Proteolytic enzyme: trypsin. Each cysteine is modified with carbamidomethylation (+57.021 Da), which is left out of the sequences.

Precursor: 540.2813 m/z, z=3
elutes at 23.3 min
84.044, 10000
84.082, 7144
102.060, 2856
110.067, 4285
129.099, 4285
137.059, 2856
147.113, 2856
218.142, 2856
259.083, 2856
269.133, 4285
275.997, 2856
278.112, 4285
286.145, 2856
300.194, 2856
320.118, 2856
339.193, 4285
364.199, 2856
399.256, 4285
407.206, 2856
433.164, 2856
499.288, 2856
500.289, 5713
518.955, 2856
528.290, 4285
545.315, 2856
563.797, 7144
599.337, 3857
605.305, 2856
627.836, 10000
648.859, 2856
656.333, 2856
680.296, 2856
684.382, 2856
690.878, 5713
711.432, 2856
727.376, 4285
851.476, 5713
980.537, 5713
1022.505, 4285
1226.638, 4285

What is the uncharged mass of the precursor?
Computed: 1617.822 Da. Method: (m/z − 1.00728) × 3.

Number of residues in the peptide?
13 residues long.

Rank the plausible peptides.
ERLEALREEQM[Oxidation]AK
Assignment confidence: 99%
Close rivals: none

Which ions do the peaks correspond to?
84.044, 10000 immonium E-H2O
84.082, 7144 immonium K-NH3
102.060, 2856 ?
110.067, 4285 ?
129.099, 4285 ?
137.059, 2856 ?
147.113, 2856 y1
218.142, 2856 y2
259.083, 2856 ?
269.133, 4285 b2-NH3
275.997, 2856 ?
278.112, 4285 ?
286.145, 2856 b2
300.194, 2856 ?
320.118, 2856 ?
339.193, 4285 ?
364.199, 2856 ?
399.256, 4285 ?
407.206, 2856 ?
433.164, 2856 ?
499.288, 2856 b8(2+)
500.289, 5713 a4
518.955, 2856 precursor-CH4SO(3+)
528.290, 4285 b4
545.315, 2856 ?
563.797, 7144 b9(2+)
599.337, 3857 b5
605.305, 2856 ?
627.836, 10000 b10(2+)
648.859, 2856 ?
656.333, 2856 ?
680.296, 2856 ?
684.382, 2856 ?
690.878, 5713 ?
711.432, 2856 ?
727.376, 4285 ?
851.476, 5713 b7-NH3
980.537, 5713 b8-NH3
1022.505, 4285 ?
1226.638, 4285 ?

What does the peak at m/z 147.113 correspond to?
At m/z 147.113 the ion is y1, which denotes the last residue (K), charge 1+.

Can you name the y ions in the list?
y1 and y2.